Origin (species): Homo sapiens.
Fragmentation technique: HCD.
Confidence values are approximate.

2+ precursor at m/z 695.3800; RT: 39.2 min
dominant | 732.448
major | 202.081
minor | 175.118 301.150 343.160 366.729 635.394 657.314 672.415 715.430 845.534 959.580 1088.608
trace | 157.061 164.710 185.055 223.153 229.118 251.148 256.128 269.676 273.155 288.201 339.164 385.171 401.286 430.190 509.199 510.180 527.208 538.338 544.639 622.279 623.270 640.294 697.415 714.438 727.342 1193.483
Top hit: SNVENLPPHIIR at M+1, strong
PTMs: none
Calculated monoisotopic mass: 1387.7572 Da
Bonds covered: 10 of 11
Fragment annotation: y(6) 732.448 | b(2) 202.081 | y(5) 635.394 | y(9) 1088.608 | y(8) 959.580 | y(7) 845.534 | b(3) 301.150 | int NVE 343.160 | y(6)^2 366.729 | y(6)-17 715.430 | y(1) 175.118 | b(6) 657.314 | y(2) 288.201 | b(2)-17 185.055 | b(6)-17 640.294 | y(4) 538.338 | y(3) 401.286 | b(4) 430.190 | a(3) 273.155 | int VE 229.118 | b(5)-17 527.208 | int HI 251.148 | int HI-28 223.153